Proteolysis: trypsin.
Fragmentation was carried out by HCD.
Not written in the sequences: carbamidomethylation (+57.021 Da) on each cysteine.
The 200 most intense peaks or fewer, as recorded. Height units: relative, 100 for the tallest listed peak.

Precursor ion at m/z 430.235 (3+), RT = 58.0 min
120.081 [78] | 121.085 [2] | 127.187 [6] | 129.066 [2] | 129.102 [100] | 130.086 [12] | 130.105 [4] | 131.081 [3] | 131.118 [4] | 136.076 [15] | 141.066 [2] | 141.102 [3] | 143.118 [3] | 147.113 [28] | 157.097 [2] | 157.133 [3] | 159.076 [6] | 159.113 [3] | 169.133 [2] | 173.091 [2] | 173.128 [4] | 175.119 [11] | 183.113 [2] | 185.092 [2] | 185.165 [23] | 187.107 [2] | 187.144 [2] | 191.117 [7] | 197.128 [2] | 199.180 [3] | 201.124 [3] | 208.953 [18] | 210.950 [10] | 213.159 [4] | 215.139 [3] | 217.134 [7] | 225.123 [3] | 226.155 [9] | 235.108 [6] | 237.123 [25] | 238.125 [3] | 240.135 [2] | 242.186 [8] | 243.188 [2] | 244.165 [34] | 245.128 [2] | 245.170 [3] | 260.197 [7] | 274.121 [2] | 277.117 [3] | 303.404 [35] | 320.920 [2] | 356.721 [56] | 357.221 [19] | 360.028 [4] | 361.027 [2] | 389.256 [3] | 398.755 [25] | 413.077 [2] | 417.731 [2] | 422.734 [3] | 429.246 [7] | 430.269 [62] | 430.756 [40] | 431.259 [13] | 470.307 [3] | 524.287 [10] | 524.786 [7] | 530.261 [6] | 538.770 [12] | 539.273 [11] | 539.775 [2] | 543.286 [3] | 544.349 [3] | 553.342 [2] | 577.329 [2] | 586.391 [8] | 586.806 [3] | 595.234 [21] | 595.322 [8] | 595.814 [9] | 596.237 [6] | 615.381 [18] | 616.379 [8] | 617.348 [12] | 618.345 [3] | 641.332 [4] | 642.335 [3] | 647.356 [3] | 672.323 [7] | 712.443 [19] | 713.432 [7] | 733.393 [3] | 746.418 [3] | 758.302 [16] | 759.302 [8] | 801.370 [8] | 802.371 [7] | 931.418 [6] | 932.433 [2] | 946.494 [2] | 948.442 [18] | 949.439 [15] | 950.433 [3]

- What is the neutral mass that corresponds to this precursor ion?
  Subtract 1.00728 from the m/z and multiply the result by 3: 1287.683 Da.

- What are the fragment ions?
  y_1 +K (147.113) | y_2 +P (244.165) | y_5 +NGQ (543.286) | y_6 +E (672.323) | y_7 +E (801.370) | y_8 +F (948.442) | y_9 2+ +K (538.770) | y_10 2+ +L (595.322) | b_2 +VL (213.159) | b_6 (746.418) | y_1-H2O (129.102) | y_1-NH3 (130.086) | y_2-H2O (226.155) | y_8-NH3 (931.418) | y_9-NH3 2+ (530.261) | y_10-NH3 2+ (586.806) | b_4-H2O (470.307) | a_2 (185.165) | LKF internal (389.256) | F immonium (120.081) | F immonium 13C (121.085) | y_1-H2O 13C (130.105) | y_2 13C (245.170) | y_9 2+ 13C (539.273) | y_9 2+ 13C2 (539.775) | y_7 13C (802.371) | y_8 13C (949.439)

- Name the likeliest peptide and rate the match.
  VLKFEENGQPK
Conf.: very high

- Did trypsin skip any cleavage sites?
  Yes; the enzyme missed 1, after K3.

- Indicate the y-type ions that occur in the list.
  y1, y2, y5, y6, y7, y8, y9 and y10.

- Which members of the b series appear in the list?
  b2 and b6.

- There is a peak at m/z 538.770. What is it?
  That peak, m/z 538.770, is y_9 2+: the last 9 residues (KFEENGQPK), charge 2+.